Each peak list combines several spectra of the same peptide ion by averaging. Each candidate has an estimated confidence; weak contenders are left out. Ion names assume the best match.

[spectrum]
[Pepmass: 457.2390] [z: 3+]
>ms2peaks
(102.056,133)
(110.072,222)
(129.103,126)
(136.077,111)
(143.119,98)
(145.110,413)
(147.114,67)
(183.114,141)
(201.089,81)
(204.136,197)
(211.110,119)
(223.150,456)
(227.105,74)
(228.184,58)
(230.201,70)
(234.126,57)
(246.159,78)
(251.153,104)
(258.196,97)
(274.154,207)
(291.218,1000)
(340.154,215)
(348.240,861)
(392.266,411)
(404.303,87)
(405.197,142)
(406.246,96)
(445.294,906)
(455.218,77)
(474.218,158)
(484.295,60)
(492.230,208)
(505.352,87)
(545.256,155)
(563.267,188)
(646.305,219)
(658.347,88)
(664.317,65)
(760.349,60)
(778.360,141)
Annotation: Imm-E = 102.056, intact tag = 145.110, y3(2+) = 223.150, a1 = 246.159, b1 = 274.154, y1 = 291.218, y2 = 348.240, b2 = 405.197, y3 = 445.294, b3-H2O = 474.218, b3 = 492.230, b4-H2O = 545.256, b4 = 563.267, b5-H2O = 646.305, b5 = 664.317, b6-H2O = 760.349, b6 = 778.360
First choice: [+144.1021]-EMSATNFPGK[+144.1021] (confident, 99%)
Modifications: an iTRAQ 4-plex tag on the N-terminus and an iTRAQ 4-plex tag on K10
Chemical formula: C54[13C]6H96N14[15N]2O18S
Intensity explained: 66%
Bond coverage: 9 of 9

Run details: Sample: Plasmodium falciparum. Fragmentation = HCD.